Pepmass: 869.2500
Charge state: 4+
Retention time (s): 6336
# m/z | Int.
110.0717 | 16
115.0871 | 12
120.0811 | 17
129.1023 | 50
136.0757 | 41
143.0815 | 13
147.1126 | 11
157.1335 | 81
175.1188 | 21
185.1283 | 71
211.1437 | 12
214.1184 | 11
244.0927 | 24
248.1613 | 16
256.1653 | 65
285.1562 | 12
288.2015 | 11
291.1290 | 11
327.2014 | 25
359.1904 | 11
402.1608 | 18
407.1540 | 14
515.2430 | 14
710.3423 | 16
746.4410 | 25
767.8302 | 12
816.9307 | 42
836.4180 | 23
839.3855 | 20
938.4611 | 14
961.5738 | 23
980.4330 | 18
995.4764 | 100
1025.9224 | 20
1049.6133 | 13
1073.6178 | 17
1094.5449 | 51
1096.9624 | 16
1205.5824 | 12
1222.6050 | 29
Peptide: ALAAAGYDVEKN[+0.9840]NSRIKLGLKSLVSKGTLVQTK
Confidence in the match: less likely
Next best: ALAAAGYDVEKN[+0.9840]NSRIKLGIKSLVSKGTLVQTK (less likely); ALAAAGYDVEKNNSRIKLGLKSLVSKGTLVQTK picked at isotope +1 (less likely); ALAAAGYDVEKNN[+0.9840]SRIKLGLKSLVSKGTLVQTK (less likely)
Peak labels, assuming the first: a2 (157.1335) | b2 (185.1283) | b3 (256.1653) | y1-H2O (129.1023) | Y immonium (136.0757) | y7 (746.4410) | b4 (327.2014) | y9 (961.5738) | y30³⁺ (1073.6178) | y2 (248.1613) | int. AGYD (407.1540) | y3-NH3 (359.1904) | y1 (147.1126) | int. AAA (214.1184)
Further peaks fit a co-eluting peptide: ASDQLQVGVEFEASTR [z=2] - y1 (175.1188) | b4 (402.1608) | b5 (515.2430) | y6 (710.3423) | y7 (839.3855) | y8 (938.4611) | y9 (995.4764) | y10 (1094.5449) | y11 (1222.6050)

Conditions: The sample is from Homo sapiens. The sample: material: peripheral blood mononuclear cells; treatment: inflammatory stimulation; extract: nuclear proteins; method: Q Exactive LC-MS/MS. For digestion, trypsin was used. Fragmentation mode: HCD.